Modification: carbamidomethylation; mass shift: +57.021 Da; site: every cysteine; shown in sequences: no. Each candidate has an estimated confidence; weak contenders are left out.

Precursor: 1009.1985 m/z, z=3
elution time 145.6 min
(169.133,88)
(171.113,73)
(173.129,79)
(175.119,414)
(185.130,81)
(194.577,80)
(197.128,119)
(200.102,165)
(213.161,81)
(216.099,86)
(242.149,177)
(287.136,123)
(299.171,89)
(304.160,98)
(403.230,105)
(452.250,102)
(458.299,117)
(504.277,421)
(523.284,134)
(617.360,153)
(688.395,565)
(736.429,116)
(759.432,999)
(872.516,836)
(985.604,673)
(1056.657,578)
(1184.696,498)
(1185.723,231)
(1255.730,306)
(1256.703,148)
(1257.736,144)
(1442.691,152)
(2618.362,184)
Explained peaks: 171.11 b2, 175.12 y1, 185.13 internal AL, 200.10 internal QA, 216.10 internal SQ, 242.15 b3, 287.14 y2-NH3, 299.17 internal ALN, 304.16 y2, 403.23 y3, 452.25 b5-NH3, 504.28 y4, 523.28 b6-NH3, 617.36 y5, 688.40 y6, 736.43 b8-H2O, 759.43 y7, 872.52 y8, 985.60 y9, 1184.70 y11, 1255.73 y12, 1442.69 b14
Assignment: LGALNATLNDTQDDLSQAQALIAALTVER
Confidence: firm, 99%
Mods: none; Monoisotopic mass: 3024.5728 Da; Share of listed intensity explained: 77%; Bonds covered: 14 of 28; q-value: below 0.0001; Protein's organism: Ruegeria pomeroyi; Observed mass: 3024.574 Da

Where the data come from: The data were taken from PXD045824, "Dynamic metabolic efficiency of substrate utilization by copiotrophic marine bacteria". Species in the dataset: Alteromonas macleodii and Ruegeria pomeroyi DSS-3. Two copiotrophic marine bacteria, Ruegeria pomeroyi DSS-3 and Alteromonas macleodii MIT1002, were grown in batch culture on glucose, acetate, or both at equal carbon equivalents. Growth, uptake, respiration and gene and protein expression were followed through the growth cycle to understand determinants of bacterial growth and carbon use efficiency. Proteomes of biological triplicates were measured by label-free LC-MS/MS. Sample conditions: strain: DSS-3; material: cells; medium: acetate. Enzyme used for proteolysis: trypsin. Instrument: Orbitrap Fusion.